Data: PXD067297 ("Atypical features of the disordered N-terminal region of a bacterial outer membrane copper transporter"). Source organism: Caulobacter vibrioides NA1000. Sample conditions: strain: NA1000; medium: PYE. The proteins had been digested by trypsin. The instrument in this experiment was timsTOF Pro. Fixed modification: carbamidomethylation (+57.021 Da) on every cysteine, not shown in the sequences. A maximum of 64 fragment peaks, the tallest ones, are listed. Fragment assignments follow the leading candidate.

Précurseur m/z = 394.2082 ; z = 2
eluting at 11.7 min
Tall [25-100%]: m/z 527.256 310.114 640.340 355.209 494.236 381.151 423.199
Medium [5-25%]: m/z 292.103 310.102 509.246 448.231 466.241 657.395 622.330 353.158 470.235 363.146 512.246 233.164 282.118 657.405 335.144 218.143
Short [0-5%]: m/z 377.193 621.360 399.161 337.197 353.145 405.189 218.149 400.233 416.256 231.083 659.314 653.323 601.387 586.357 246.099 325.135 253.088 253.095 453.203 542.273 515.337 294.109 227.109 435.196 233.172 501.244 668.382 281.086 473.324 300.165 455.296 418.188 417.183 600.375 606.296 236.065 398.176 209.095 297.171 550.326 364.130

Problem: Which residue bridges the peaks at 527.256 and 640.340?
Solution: Gap 113.084: leucine or isoleucine (L/I), residue mass 113.084.

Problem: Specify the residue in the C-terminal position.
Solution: Lysine [K].

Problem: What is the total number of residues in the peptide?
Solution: Residues: 7.

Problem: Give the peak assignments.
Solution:
ion	m/z
y2 +AK	218.149
y3 +H	355.209
y4 +D	470.235
y5 +G	527.256
y6 +L	640.340
y3-H2O	337.197
y4-NH3(2+)	227.109
y5-H2O	509.246
y6-H2O	622.330
a2	233.164
internal GDH	310.114
internal GDHA	381.151
internal LGDH	423.199

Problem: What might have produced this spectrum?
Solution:
#1 FLGDHAK	firm, 99%

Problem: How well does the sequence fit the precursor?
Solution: Theoretical m/z 394.2085; mass error -0.7 ppm.

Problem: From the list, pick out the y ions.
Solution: y2, y3, y4, y5 and y6.

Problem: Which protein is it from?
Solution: 3-oxoacyl-[acyl-carrier-protein] synthase 2 (CCNA_01750, A0A0H3CA77), residues 335 to 341.